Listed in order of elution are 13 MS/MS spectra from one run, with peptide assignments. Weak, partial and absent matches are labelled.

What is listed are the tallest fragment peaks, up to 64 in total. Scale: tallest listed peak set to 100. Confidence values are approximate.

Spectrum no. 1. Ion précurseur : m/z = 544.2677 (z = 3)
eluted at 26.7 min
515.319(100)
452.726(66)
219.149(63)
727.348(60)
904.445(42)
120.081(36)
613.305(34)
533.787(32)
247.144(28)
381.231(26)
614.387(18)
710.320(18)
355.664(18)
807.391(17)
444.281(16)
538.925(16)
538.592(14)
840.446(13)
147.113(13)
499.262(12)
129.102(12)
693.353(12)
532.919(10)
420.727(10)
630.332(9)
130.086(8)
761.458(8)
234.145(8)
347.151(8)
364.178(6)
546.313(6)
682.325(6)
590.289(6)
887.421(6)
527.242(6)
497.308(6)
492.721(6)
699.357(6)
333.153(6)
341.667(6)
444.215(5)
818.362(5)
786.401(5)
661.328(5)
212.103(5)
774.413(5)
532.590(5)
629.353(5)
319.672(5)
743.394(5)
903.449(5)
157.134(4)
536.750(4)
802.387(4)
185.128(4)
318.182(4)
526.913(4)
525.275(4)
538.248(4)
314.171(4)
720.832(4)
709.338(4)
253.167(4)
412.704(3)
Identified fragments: 147.113 -> y1, 693.353 -> y6, 452.726 -> y8++, 499.262 -> b4, 613.305 -> b5, 727.348 -> b6, 364.178 -> b6++, 412.704 -> b7++, 129.102 -> y1-H2O, 130.086 -> y1-NH3, 887.421 -> y8-NH3, 444.215 -> y8-NH3++, 253.167 -> b2-NH3, 709.338 -> b6-H2O, 710.320 -> b6-NH3, 355.664 -> b6-NH3++, 699.357 -> a6, 538.592 -> p-NH3+++, 538.925 -> p-NH3+++ isotope
Best candidate: IRNDNNPNM(ox)S(fo)GVKK
Confidence: 20%
Other possibilities: IRNDNNPNM(ox)SGVK(fo)K (prob. 15%); none of these (prob. 65%)
The site of the modification is ambiguous.
Measured neutral mass: 1629.781 Da

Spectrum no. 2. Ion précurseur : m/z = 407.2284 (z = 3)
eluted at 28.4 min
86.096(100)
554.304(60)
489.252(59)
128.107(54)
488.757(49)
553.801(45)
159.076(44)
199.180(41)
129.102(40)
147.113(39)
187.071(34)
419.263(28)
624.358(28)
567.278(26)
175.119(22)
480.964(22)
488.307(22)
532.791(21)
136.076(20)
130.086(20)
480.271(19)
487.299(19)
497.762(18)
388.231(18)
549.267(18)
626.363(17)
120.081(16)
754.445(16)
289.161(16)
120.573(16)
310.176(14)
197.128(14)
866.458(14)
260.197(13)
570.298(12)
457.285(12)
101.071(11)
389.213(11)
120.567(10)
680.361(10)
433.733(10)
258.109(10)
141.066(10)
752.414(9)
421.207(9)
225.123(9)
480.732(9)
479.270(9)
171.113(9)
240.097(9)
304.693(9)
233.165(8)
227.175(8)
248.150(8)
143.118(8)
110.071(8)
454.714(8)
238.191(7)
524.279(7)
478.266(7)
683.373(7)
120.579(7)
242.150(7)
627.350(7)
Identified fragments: 147.113 -> y1, 310.176 -> y2, 567.278 -> y4, 680.361 -> y5, 532.791 -> y8++, 129.102 -> y1-H2O, 130.086 -> y1-NH3, 421.207 -> y3-NH3, 549.267 -> y4-H2O, 524.279 -> y8-NH3++, 128.107 -> a1, 86.096 -> imm. L/I, 101.071 -> imm. Q, 136.076 -> imm. Y
Best candidate: (ac)-IKQQIEQYK
Confidence: 80%
Other possibilities: IK(ac)QQIEQYK (prob. 5%); none of these (prob. 15%)
The site of the modification is ambiguous.
Taxon: Caenorhabditis elegans | Measured neutral mass: 1218.663 Da

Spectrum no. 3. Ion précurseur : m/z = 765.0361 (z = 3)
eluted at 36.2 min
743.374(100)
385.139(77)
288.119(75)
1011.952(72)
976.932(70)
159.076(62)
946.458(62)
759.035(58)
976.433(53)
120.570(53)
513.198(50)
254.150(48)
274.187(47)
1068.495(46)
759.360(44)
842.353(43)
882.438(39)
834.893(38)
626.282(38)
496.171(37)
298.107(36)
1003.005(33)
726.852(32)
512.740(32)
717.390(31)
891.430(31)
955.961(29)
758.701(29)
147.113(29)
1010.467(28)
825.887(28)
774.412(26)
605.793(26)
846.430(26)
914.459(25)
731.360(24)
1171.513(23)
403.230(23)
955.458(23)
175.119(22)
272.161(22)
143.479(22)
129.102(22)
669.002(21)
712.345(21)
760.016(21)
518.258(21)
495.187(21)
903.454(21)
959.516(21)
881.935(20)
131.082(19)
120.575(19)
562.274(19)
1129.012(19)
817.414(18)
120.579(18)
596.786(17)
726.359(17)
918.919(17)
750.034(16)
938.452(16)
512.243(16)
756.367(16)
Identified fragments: 175.119 -> y1, 274.187 -> y2, 403.230 -> y3, 518.258 -> y4, 717.390 -> y6, 846.430 -> y7, 959.516 -> y8, 712.345 -> y17+++, 159.076 -> b2, 288.119 -> b3, 131.082 -> a2, 759.035 -> p-H2O+++, 759.360 -> p-NH3+++
Best candidate: TGELEENK(cm)DIM(ox)LEAKDEVR
Confidence: 70%
Other possibilities: none of these (prob. 30%)
Measured neutral mass: 2292.086 Da

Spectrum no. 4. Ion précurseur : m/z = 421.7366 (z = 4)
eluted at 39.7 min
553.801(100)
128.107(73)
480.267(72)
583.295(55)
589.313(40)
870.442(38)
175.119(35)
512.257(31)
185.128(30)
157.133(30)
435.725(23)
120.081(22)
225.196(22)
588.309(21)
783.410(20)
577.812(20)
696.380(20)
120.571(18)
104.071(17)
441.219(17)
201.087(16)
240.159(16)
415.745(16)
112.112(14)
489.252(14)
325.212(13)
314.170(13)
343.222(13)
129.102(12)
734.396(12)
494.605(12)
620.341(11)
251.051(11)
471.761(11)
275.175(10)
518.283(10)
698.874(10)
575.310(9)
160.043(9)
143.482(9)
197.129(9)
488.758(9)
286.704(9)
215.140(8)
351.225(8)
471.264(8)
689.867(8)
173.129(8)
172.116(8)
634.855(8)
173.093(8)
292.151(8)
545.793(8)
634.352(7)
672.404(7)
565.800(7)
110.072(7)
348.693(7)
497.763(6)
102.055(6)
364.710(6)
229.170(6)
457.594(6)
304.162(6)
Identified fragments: 175.119 -> y1, 304.162 -> y2, 441.219 -> y3, 512.257 -> y4, 583.295 -> y5, 292.151 -> y5++, 696.380 -> y6, 348.693 -> y6++, 783.410 -> y7, 870.442 -> y8, 435.725 -> y8++, 314.170 -> int. IAE, 102.055 -> imm. E, 110.072 -> imm. H
Best candidate: TRIAELKSSIAAHER isolated at M+2
Confidence: 90%
Other possibilities: none close
Mods: none | Intensity explained: 25% | Cleavages seen: 8 of 14 | Taxon: Caenorhabditis elegans | Measured neutral mass: 1682.917 Da (M+2 peak) | Order taken from the database: T1-K7

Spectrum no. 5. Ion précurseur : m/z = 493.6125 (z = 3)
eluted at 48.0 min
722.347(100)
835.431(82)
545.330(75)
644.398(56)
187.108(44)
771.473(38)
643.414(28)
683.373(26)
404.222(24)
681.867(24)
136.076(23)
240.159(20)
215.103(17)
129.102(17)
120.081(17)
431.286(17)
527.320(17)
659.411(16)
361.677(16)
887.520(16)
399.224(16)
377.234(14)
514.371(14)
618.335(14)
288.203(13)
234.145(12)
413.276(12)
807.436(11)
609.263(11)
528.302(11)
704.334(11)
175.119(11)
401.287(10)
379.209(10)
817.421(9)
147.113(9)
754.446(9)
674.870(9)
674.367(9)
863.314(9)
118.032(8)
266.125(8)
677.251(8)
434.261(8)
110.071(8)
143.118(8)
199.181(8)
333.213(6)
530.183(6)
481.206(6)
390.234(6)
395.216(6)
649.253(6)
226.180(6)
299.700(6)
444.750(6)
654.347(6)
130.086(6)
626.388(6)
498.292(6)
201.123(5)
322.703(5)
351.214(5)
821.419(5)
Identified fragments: 147.113 -> y1, 683.373 -> y12++, 379.209 -> b4, 722.347 -> b7, 361.677 -> b7++, 835.431 -> b8, 129.102 -> y1-H2O, 130.086 -> y1-NH3, 674.367 -> y12-H2O++, 674.870 -> y12-NH3++, 704.334 -> b7-H2O, 817.421 -> b8-H2O, 143.118 -> a2, 351.214 -> a4, 807.436 -> a8, 266.125 -> int. GAH, 481.206 -> int. HIDD, 110.071 -> imm. H
Best candidate: IGAHIDDIVNK(fo)KK
Confidence: 20%
Other possibilities: IGAHIDDIVNKK(fo)K (prob. 15%); none of these (prob. 65%)
The site of the modification is ambiguous.
Measured neutral mass: 1477.816 Da

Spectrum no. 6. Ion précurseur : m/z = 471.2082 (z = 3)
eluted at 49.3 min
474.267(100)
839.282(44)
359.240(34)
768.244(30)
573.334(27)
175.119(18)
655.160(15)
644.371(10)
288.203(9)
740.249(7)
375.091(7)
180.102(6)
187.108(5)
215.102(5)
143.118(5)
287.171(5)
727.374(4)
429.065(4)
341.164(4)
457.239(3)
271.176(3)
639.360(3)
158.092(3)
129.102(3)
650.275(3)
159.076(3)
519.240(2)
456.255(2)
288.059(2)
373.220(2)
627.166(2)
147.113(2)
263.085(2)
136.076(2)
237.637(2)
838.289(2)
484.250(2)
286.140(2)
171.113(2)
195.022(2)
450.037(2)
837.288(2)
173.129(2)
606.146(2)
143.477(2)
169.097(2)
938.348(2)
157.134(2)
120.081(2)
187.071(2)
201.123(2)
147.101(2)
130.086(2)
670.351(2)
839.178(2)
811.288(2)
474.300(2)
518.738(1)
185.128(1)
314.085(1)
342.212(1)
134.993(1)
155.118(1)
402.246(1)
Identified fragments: 175.119 -> y1, 288.203 -> y2, 359.240 -> y3, 474.267 -> y4, 237.637 -> y4++, 573.334 -> y5, 287.171 -> y5++, 644.371 -> y6, 518.738 -> y9++, 655.160 -> b5, 768.244 -> b6, 839.282 -> b7, 938.348 -> b8, 158.092 -> y1-NH3, 271.176 -> y2-NH3, 342.212 -> y3-NH3, 456.255 -> y4-H2O, 457.239 -> y4-NH3, 627.166 -> a5, 740.249 -> a6, 811.288 -> a7, 143.118 -> int. AV-CO, 157.134 -> int. LA-CO, 159.076 -> int. DA-CO, 171.113 -> int. AV, 185.128 -> int. LA, 187.071 -> int. DA, 187.108 -> int. VD-CO, 215.102 -> int. VD, 286.140 -> int. AVD
Best candidate: LM(ox)DPELAVDALR, carrying an iron(III) ion in place of three protons (+52.911 Da) at an undetermined site
Confidence: 90%
Other possibilities: none close
Taxon: Caenorhabditis elegans | Measured neutral mass: 1410.603 Da

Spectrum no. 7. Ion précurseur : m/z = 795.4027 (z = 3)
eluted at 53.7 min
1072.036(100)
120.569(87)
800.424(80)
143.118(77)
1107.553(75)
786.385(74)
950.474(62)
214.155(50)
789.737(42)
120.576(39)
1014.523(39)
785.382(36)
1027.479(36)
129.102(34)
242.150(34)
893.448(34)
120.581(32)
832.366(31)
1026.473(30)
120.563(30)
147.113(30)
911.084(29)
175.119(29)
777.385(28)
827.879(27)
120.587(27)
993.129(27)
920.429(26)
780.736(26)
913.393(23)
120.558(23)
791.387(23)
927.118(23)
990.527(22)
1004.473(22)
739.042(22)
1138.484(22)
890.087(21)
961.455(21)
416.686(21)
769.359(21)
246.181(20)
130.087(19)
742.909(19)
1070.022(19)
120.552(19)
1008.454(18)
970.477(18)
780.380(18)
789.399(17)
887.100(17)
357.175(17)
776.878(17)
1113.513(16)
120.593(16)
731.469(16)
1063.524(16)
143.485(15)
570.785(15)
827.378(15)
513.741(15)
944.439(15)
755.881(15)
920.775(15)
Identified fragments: 147.113 -> y1, 246.181 -> y2, 731.469 -> y7, 742.909 -> y13++, 800.424 -> y14++, 893.448 -> y16++, 950.474 -> y17++, 1014.523 -> y18++, 1072.036 -> y19++, 1107.553 -> y20++, 242.150 -> b2, 357.175 -> b3, 785.382 -> b7, 827.378 -> b14++, 920.429 -> b16++, 1070.022 -> b19++, 129.102 -> y1-H2O, 130.087 -> y1-NH3, 1063.524 -> y19-NH3++, 961.455 -> b17-NH3++, 1004.473 -> b18-H2O++, 143.118 -> a1, 214.155 -> a2, 789.399 -> p-H2O+++, 789.737 -> p-NH3+++, 827.879 -> b14++ isotope
Best candidate: (cam)-IADKNADDRFFTSDVSVSLVK
Confidence: 85%
Other possibilities: none of these (prob. 15%)
Mods: carbamidomethylation on the N-terminus | Mass error: -6.6 ppm | Intensity explained: 49% | Cleavages seen: 11 of 20 | Taxon: Caenorhabditis elegans | Measured neutral mass: 2383.186 Da | Order taken from the database: A6-D7, R9-D14, V15-S16, V17-L19

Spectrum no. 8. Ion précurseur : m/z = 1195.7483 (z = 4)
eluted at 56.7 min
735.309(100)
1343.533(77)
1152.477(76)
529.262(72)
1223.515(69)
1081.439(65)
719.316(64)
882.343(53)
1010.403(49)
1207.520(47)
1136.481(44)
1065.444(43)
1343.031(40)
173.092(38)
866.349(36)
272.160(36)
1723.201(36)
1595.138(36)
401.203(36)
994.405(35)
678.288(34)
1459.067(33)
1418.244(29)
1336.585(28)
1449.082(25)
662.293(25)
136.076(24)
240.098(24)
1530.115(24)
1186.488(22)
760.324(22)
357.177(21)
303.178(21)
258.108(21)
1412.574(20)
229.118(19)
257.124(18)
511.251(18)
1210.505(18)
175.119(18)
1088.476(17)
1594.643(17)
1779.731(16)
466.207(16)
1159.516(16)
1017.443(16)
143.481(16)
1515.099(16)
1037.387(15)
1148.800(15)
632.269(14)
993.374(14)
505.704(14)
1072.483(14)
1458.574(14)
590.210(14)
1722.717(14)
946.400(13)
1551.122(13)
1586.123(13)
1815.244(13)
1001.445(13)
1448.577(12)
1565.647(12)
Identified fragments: 175.119 -> y1, 303.178 -> y2, 466.207 -> y3, 678.288 -> y5, 735.309 -> y6, 882.343 -> y7, 1010.403 -> y8, 505.704 -> y8++, 1081.439 -> y9, 1152.477 -> y10, 1223.515 -> y11, 1148.800 -> y28+++, 173.092 -> b2, 272.160 -> b3, 401.203 -> b4, 529.262 -> b5, 1565.647 -> b14, 1343.031 -> b22++, 1448.577 -> b24++, 1530.115 -> b25++, 1594.643 -> b26++, 946.400 -> y8-CH4SO, 993.374 -> y8-NH3, 1017.443 -> y9-CH4SO, 1088.476 -> y10-CH4SO, 1159.516 -> y11-CH4SO, 511.251 -> b5-H2O, 1586.123 -> b26-NH3++, 229.118 -> int. VE, 240.098 -> int. EQ-H2O, 257.124 -> int. QQ, 258.108 -> int. EQ, 357.177 -> int. VEQ, 590.210 -> int. PFDDD, 632.269 -> int. PNYEQ, 760.324 -> int. PNYEQQ, 136.076 -> imm. Y, 1343.533 -> b22++ isotope, 1449.082 -> b24++ isotope, 1595.138 -> b26++ isotope
Best candidate: TAVEQPFDDDFANDYYDEDRYDPNYEQQLAAAQM(ox)GPDM(diox)QR
Confidence: 90%
Other possibilities: none close
Mods: oxidation on M34 and dioxidation on M38 | Mass error: +1.7 ppm | Intensity explained: 66% | Cleavages seen: 20 of 39 | Taxon: Caenorhabditis elegans | Measured neutral mass: 4778.964 Da | Order taken from the database: T1-A2, P6-A12, N13-D14, Y15-D22, P23-N24, Q27-L29, P36-D37

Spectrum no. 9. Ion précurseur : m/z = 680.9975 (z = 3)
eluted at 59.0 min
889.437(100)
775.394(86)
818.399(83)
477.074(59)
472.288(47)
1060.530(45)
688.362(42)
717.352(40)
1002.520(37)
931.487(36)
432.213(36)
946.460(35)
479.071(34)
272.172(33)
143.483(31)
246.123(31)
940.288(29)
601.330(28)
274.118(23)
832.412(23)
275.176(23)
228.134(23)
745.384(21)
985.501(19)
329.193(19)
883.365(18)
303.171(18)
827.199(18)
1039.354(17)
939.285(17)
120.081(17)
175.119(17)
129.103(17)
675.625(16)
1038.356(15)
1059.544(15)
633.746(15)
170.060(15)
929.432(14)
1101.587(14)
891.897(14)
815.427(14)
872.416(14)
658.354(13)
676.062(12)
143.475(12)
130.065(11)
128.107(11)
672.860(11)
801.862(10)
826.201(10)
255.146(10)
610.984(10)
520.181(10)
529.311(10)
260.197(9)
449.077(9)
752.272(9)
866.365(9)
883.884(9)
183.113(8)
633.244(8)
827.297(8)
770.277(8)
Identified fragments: 175.119 -> y1, 272.172 -> y2, 472.288 -> y4, 601.330 -> y5, 688.362 -> y6, 775.394 -> y7, 889.437 -> y8, 1002.520 -> y9, 1101.587 -> y10, 274.118 -> b2, 827.297 -> b6, 255.146 -> y2-NH3, 228.134 -> y4-NH3++, 872.416 -> y8-NH3, 985.501 -> y9-NH3, 672.860 -> y12-NH3++, 246.123 -> a2, 120.081 -> imm. F
Best candidate: SWM(ox)SD(cam)FIVLNSSESLPR
Confidence: 35%
Other possibilities: none of these (prob. 65%)
Measured neutral mass: 2039.971 Da

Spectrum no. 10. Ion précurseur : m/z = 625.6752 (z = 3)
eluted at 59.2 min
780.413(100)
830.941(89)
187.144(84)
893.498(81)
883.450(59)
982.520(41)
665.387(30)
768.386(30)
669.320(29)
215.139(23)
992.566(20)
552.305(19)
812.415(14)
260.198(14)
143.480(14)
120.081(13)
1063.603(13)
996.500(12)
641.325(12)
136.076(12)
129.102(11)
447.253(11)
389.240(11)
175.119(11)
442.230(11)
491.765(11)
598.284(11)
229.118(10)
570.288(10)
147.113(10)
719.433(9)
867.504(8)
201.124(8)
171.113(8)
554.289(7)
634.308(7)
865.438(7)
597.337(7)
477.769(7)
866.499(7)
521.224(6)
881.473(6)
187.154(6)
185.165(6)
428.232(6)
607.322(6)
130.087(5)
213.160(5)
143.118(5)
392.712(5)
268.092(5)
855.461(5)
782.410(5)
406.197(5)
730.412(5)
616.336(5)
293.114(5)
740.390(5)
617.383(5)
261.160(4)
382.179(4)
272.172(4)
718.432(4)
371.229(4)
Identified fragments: 147.113 -> y1, 260.198 -> y2, 389.240 -> y3, 552.305 -> y4, 665.387 -> y5, 780.413 -> y6, 893.498 -> y7, 447.253 -> y7++, 992.566 -> y8, 1063.603 -> y9, 830.941 -> y15++, 215.139 -> b2, 812.415 -> b8, 883.450 -> b9, 442.230 -> b9++, 982.520 -> b10, 491.765 -> b10++, 129.102 -> y1-H2O, 130.087 -> y1-NH3, 371.229 -> y3-H2O, 730.412 -> y13-NH3++, 865.438 -> b9-H2O, 187.144 -> a2, 855.461 -> a9, 143.118 -> int. GI-CO, 171.113 -> int. GI, 185.165 -> int. VI-CO, 201.124 -> int. ID-CO, 213.160 -> int. VI, 229.118 -> int. ID, 293.114 -> int. YE, 406.197 -> int. LYE, 521.224 -> int. DLYE, 136.076 -> imm. Y
Best candidate: TIS(-h2o)DKDGIAVIDLYELK
Confidence: 35%
Other possibilities: TISD(-h2o)KDGIAVIDLYELK (prob. 25%); TISDKD(-h2o)GIAVIDLYELK (prob. 25%)
The site of the modification is ambiguous.
Taxon: Caenorhabditis elegans | Measured neutral mass: 1874.004 Da

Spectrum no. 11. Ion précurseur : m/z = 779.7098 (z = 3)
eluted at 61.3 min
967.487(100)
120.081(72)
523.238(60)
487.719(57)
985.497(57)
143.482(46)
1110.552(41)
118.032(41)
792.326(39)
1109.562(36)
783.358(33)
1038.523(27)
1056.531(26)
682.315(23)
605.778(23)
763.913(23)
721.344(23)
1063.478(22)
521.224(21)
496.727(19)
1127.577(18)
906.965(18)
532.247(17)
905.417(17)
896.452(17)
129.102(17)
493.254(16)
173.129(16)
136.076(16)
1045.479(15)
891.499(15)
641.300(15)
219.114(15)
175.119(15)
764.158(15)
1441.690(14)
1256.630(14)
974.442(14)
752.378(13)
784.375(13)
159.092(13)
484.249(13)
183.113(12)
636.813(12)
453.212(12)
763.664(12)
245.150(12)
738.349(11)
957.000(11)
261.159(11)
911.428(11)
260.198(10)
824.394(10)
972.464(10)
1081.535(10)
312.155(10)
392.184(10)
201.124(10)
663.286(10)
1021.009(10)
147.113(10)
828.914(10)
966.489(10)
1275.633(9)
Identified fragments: 147.113 -> y1, 682.315 -> y7, 783.358 -> y8, 392.184 -> y8++, 896.452 -> y9, 967.487 -> y10, 484.249 -> y10++, 1081.535 -> y11, 824.394 -> b7, 911.428 -> b8, 1441.690 -> b13, 721.344 -> b13++, 129.102 -> y1-H2O, 312.155 -> int. T(-h2o)DI, 120.081 -> imm. F, 136.076 -> imm. Y
Best candidate: HT(-h2o)DILDFSPTFNAITGYNGSGK
Confidence: 15%
Other possibilities: HTD(-h2o)ILDFSPTFNAITGYNGSGK (prob. 10%); HTDILD(-h2o)FSPTFNAITGYNGSGK (prob. 5%); none of these (prob. 70%)
The site of the modification is ambiguous.
Measured neutral mass: 2336.108 Da

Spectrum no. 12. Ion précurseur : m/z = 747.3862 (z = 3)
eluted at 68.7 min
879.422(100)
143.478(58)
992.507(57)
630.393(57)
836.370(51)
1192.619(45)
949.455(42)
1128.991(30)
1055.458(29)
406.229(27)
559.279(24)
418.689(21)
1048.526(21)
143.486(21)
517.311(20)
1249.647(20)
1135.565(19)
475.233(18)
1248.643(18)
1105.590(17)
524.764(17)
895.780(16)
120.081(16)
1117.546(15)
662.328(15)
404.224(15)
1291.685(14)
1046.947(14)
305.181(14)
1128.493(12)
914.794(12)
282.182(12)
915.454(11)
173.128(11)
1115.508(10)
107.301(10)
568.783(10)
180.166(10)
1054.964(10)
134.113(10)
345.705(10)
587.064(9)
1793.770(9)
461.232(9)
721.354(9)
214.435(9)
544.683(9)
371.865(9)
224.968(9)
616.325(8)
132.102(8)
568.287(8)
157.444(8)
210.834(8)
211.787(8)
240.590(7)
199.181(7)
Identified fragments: no assignments
Best candidate: none found
Measured neutral mass: 2239.137 Da

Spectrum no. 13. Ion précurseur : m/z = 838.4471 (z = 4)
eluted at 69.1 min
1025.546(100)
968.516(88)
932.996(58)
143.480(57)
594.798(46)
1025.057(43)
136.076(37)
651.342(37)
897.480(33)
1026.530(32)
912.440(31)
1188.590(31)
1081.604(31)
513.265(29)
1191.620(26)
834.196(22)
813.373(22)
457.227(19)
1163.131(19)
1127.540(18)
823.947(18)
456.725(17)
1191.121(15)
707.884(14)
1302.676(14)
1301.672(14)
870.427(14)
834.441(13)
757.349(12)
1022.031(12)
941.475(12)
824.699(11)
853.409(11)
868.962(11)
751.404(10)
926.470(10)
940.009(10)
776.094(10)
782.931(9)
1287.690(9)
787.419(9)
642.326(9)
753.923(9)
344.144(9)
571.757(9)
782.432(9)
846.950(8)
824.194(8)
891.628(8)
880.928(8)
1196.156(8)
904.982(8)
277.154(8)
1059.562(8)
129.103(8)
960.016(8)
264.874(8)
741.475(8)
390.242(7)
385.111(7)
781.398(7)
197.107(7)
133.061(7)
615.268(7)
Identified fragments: no assignments
Best candidate: no peptide assigned
Measured neutral mass: 3349.759 Da

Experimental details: The sample was sourced from Caenorhabditis elegans. Experimental condition: treatment: BS3 cross-linking; dose: 0.5 mM BS3; extract: in-gel trypsin digest of cross-linked bands. The proteins underwent trypsin digestion. The instrument was Orbitrap Ascend.